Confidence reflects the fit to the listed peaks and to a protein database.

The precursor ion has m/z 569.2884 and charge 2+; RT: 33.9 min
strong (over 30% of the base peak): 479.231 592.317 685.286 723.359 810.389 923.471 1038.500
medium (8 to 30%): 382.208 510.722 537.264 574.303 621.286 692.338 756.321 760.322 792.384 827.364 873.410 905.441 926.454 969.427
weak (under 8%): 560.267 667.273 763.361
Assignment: VDLSMLGTC(pam)K, 70%
Neutral mass: 1136.562 Da
Fragment matches:
- 810.39: y7+
- 479.23: y4+
- 1038.50: y9+
- 923.47: y8+
- 592.32: y5+
- 723.36: y6+
- 792.38: y7-H2O+
- 574.30: y5-H2O+

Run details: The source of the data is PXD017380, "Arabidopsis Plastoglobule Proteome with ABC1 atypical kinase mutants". The specimen is from Arabidopsis thaliana. Conditions of this sample: strain: Col-0; time: 2.5 weeks growth; medium: soil, 16 hour photoperiod. The proteins underwent trypsin digestion. MS used: Q Exactive.